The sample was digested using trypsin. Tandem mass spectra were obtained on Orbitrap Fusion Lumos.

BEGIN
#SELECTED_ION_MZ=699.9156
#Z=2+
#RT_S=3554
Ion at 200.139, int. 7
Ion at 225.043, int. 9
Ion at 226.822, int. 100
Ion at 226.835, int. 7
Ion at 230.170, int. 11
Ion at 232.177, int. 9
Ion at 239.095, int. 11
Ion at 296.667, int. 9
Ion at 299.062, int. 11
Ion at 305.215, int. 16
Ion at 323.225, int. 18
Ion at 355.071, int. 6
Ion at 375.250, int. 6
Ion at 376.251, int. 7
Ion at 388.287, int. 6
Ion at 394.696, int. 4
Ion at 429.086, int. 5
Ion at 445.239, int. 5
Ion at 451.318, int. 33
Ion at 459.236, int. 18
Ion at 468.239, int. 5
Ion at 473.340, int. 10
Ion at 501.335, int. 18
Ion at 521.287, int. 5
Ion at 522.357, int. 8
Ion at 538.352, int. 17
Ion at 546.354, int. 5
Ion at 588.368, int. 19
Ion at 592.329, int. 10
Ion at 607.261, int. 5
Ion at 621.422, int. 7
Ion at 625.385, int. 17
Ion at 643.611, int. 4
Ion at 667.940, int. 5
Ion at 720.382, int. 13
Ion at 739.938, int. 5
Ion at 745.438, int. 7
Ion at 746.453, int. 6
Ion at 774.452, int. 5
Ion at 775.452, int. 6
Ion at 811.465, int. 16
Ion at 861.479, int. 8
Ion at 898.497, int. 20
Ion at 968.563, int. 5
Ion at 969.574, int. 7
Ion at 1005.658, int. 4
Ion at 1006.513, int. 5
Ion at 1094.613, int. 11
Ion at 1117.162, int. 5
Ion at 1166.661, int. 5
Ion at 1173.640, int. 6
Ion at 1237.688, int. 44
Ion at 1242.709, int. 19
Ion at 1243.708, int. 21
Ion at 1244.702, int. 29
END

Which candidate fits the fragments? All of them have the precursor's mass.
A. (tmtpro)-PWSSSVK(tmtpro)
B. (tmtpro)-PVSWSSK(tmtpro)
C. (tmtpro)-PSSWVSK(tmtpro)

Option B. The matched b and y ions number 1 for A, 9 for B and 3 for C.

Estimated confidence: 0.98
Annotated peaks: {"intact tag": 305.215, "y1+": 451.318, "a2+": 473.340, "b2+": 501.335, "y2+": 538.352, "b3+": 588.368, "y3+": 625.385, "a4+": 746.453, "b4+": 774.452, "y4+": 811.465, "b5+": 861.479, "y5+": 898.497}